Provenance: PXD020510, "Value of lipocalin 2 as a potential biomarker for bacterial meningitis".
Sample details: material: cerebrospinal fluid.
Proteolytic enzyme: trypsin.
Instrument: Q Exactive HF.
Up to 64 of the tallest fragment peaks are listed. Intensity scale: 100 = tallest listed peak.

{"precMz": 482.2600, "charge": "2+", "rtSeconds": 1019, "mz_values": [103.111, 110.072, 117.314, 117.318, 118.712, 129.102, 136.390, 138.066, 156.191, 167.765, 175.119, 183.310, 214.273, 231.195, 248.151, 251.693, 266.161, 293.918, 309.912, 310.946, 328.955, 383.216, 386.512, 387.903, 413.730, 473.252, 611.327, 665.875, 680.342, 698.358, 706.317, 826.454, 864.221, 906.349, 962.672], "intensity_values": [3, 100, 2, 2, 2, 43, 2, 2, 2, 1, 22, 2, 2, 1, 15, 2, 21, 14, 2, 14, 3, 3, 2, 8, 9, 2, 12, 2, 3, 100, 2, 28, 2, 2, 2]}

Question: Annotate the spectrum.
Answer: Imm-H (110.072) | y1 (175.119) | b2-18 (248.151) | b2 (266.161) | y3 (383.216) | y7^2 (413.730) | prec-18^2 (473.252) | y5 (611.327) | y6-18 (680.342) | y6 (698.358) | y7 (826.454)

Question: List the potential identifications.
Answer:
1. HKSEVAHR - very high, 99%

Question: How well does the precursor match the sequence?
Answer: Against the calculated m/z of 482.2596, the error is +0.9 ppm.